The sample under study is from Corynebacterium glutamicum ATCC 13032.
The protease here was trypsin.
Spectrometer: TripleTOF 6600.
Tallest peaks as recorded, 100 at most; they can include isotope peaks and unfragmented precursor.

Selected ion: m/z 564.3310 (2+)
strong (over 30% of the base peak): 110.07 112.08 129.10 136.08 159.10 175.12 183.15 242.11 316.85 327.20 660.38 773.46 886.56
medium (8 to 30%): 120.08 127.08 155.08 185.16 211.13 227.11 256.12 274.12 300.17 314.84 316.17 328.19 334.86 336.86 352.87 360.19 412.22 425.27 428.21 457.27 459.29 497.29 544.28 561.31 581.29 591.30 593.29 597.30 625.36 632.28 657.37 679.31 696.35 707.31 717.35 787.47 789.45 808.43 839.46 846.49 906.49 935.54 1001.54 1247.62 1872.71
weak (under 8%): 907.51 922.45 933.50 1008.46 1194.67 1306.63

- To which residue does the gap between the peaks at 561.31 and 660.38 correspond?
  The residue matching the gap of 99.07 is valine (V), residue mass 99.07.

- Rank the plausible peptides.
  SGPILVSWLR
Confidence: very strong

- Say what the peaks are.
  175.12,y1
561.31,y4
660.38,y5
773.46,y6
886.56,y7
242.11,b3
935.54,b9-18

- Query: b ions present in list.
  b3.

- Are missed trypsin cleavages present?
  Count: 0.